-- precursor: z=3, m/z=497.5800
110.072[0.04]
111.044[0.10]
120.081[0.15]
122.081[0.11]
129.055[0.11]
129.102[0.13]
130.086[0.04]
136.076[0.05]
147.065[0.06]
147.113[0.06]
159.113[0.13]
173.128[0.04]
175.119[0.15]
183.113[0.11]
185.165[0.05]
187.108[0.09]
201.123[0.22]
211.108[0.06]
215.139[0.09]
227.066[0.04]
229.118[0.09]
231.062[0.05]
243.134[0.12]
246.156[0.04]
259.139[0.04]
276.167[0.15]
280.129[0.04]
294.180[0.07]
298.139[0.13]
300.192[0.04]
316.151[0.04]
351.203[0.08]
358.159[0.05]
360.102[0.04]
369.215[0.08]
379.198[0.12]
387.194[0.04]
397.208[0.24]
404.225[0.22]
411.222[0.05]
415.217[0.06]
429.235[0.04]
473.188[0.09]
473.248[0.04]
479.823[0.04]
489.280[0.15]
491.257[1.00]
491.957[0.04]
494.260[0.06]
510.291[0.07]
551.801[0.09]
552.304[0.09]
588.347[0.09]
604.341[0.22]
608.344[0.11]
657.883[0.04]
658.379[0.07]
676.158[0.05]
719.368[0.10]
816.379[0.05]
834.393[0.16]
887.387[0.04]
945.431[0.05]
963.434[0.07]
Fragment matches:
| m/z | ion |
|---|---|
| 159.113 | internal-VS-CO |
| 175.119 | y(1) |
| 187.108 | internal-VS |
| 201.123 | a(2) |
| 211.108 | b(2)-H2O |
| 215.139 | internal-LE-CO |
| 229.118 | b(2) |
| 231.062 | internal-DD |
| 243.134 | internal-LE |
| 259.139 | y(2)-NH3 |
| 276.167 | y(2) |
| 298.139 | b(3)-H2O |
| 300.192 | internal-SVL |
| 316.151 | b(3) |
| 358.159 | internal-LED |
| 360.102 | internal-EDD |
| 387.194 | y(3)-NH3 |
| 397.208 | b(4)-H2O |
| 404.225 | y(3) |
| 415.217 | b(4) |
| 429.235 | internal-SVLE |
| 473.188 | internal-LEDD |
| 473.248 | y(4)-H2O |
| 491.257 | y(4) |
| 510.291 | b(5)-H2O |
| 604.341 | y(5) |
| 719.368 | y(6) |
| 816.379 | y(7)-H2O |
| 834.393 | y(7) |
| 945.431 | y(8)-H2O |
| 963.434 | y(8) |
Leading candidate: Q[+0.9840]VSVLEDDLSQTR
Est. probability: 0.90
PTMs: deamidation on Q1
Calculated monoisotopic mass: 1489.7260 Da
Error: -5.3 ppm
Share of listed intensity explained: 62%
Neutral mass: 1489.718 Da

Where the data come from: Species of origin: Homo sapiens. Protease: trypsin. Fragmentation = HCD.